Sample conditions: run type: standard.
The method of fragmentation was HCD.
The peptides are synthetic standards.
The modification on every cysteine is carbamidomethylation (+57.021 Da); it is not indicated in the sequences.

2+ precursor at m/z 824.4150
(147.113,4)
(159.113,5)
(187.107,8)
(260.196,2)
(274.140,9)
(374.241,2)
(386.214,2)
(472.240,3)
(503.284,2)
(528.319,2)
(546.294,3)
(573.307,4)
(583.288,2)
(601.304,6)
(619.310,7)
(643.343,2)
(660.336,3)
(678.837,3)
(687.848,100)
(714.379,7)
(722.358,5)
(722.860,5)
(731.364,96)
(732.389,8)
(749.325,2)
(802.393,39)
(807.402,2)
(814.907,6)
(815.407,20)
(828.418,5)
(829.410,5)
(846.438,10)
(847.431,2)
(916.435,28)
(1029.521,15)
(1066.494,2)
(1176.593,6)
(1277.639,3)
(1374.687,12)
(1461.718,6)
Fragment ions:
147.11,y1
260.20,y2
374.24,y3
503.28,y4
802.39,y7
916.44,y8
1029.52,y9
1176.59,y10
1277.64,y11
1374.69,y12
687.85,y12^2
1461.72,y13
731.36,y13^2
187.11,b2
274.14,b3
472.24,b5
619.31,b6
732.39,b7
846.44,b8
678.84,y12-18^2
722.36,y13-18^2
722.86,y13-17^2
601.30,b6-18
714.38,b7-18
828.42,b8-18
829.41,b8-17
159.11,a2
815.41,parent-18^2
573.31,int. PTFLN
Rank 1: SVSPTFLNPSDENLK, 99%
Formula: C72H114N18O26
Share of listed intensity explained: 94%
Backbone bonds with an ion: 11 of 14
Measured neutral mass: 1646.815 Da
Residues the ladder does not order: S1-V2, P9-D11